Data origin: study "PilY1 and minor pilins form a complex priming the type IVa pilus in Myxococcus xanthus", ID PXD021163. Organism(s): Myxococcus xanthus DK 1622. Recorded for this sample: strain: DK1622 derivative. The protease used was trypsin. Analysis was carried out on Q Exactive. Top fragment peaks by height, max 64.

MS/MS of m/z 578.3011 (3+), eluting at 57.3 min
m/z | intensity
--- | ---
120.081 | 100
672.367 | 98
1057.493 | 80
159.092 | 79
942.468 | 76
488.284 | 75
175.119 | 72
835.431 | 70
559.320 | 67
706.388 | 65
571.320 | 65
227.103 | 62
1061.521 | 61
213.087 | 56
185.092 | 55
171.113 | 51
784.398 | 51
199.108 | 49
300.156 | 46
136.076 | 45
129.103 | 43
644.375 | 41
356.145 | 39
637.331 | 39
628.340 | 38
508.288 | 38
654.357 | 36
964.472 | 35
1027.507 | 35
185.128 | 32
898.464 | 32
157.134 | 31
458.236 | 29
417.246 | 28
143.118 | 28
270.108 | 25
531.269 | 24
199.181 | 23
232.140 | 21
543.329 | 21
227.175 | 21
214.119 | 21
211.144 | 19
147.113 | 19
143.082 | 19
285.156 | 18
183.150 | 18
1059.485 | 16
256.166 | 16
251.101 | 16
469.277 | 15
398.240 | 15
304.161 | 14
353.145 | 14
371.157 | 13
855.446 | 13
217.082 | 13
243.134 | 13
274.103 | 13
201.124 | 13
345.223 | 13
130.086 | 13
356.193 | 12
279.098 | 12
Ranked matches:
* RAETLTPEEFAAIER	very high, 99%
Modifications: none
Formula: C75H121N21O26
Precursor mass error: +1.3 ppm
Backbone bonds with an ion: 11 of 14
From protein: Ribosomal RNA small subunit methyltransferase A (rsmA, Q1DAP2)
Organism: Myxococcus xanthus
Neutral mass: 1731.881 Da
Order not shown by the fragments: R1-T4
Matched peaks: 120.081 = F immonium; 672.367 = b6+; 488.284 = y4+; 175.119 = y1+; 835.431 = y7+; 559.320 = y5+; 706.388 = y6+; 571.320 = b5+; 1061.521 = y9+; 644.375 = a6+; 356.145 = internal PEE; 654.357 = b6-H2O+; 964.472 = y8+; 1027.507 = b9+; 898.464 = b8+; 458.236 = b4+; 417.246 = y3+; 531.269 = y9++; 256.166 = internal AAI; 304.161 = y2+